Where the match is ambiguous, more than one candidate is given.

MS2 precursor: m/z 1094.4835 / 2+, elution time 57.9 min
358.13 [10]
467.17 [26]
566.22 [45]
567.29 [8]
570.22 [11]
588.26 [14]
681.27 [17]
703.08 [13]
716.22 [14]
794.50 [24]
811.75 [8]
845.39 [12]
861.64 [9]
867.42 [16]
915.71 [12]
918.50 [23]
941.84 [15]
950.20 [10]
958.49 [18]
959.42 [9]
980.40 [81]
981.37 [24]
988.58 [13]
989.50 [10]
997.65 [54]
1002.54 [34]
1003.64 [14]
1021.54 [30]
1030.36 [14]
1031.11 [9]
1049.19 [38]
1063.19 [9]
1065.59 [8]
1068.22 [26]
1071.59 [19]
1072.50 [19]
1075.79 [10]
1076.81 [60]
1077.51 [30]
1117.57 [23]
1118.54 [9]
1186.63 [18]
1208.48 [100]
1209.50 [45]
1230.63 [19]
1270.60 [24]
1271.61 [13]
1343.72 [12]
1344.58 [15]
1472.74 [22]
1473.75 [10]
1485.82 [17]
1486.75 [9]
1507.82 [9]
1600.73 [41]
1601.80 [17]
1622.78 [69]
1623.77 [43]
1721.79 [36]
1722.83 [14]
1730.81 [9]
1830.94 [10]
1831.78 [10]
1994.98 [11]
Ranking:
1. GHYTEGAELIDSVLDVC(cam)C(cam)K + a sodium ion in place of a proton (+21.982 Da) (site open) (prob. 0.90)
Protein: Tubulin beta chain (TB927.1.2330, Q4GYY6) | Precursor neutral mass: 2186.952 Da
What each peak is:
| m/z | ion |
|---|---|
| 467.17 | y3 |
| 566.22 | y4 |
| 681.27 | y5 |
| 794.50 | y6 |
| 980.40 | y8 |
| 1117.57 | y9 |
| 1230.63 | y10 |
| 1343.72 | y11 |
| 1472.74 | y12 |
| 1600.73 | y14 |
| 1830.94 | y16 |
| 997.65 | y17++ |
| 358.13 | b3 |
| 588.26 | b5 |
| 716.22 | b7 |
| 845.39 | b8 |
| 958.49 | b9 |
| 1071.59 | b10 |
| 1208.48 | b11 |
| 1507.82 | b14 |
| 1622.78 | b15 |
| 1721.79 | b16 |
| 861.64 | b16++ |
| 1021.54 | b18++ |
| 988.58 | y17-H2O++ |
| 570.22 | b5-H2O |
| 567.29 | y4 M+1 |
| 959.42 | b9 M+1 |
| 981.37 | y8 M+1 |
| 1118.54 | y9 M+1 |
| 1209.50 | b11 M+1 |
| 1473.75 | y12 M+1 |
| 1601.80 | y14 M+1 |
| 1623.77 | b15 M+1 |
| 1722.83 | b16 M+1 |
| 1831.78 | y16 M+1 |

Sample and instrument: The sample was prepared from Trypanosoma brucei brucei TREU927. Peptides were produced with trypsin as the protease. MS instrument: LTQ Orbitrap Elite. Expect fragment mass errors of up to 0.5 m/z.